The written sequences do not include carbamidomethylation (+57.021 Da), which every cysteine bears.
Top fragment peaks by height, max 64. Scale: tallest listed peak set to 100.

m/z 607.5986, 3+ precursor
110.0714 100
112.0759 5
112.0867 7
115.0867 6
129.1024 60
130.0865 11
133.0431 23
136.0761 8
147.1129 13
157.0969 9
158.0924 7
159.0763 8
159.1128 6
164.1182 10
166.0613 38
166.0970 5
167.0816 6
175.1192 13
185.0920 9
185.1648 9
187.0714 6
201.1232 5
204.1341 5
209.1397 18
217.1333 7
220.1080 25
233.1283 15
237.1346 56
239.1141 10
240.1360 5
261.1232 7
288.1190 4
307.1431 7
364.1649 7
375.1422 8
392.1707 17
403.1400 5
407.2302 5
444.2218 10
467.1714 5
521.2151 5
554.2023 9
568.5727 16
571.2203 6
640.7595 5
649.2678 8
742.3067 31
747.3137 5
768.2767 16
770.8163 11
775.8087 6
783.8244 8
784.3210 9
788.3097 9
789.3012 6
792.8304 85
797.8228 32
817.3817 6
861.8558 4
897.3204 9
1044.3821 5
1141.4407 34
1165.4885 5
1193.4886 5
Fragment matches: 175.1192: y_1 +R | 392.1707: y_3 +CG | 521.2151: y_4 +E | 768.2767: y_6 +CS | 897.3204: y_7 +E | 1044.3821: y_8 +F | 1141.4407: y_9 +P | 571.2203: y_9++ | 742.3067: y_12++ +GER | 792.8304: y_13++ +T | 237.1346: b_2 +VH | 158.0924: y_1-NH3 | 375.1422: y_3-NH3 | 640.7595: y_10-NH3++ | 783.8244: y_13-H2O++ | 784.3210: y_13-NH3++ | 209.1397: a_2 | 159.0763: int(TG) | 187.0714: int(GE) | 239.1141: int(HT) | 288.1190: int(TGE) | 444.2218: int(TGER) | 110.0714: imm. H | 112.0867: imm. R-NH3 | 133.0431: imm. C(cam)
Match: VHTGERPFECSECGR
Confidence: 99%
Could also be: -
Mods: only the fixed ones
Explained intensity: 55%
Observed mass: 1819.774 Da

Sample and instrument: Conditions of this sample: run type: standard. The technique used to fragment the peptides was HCD. The peptides are synthetic standards.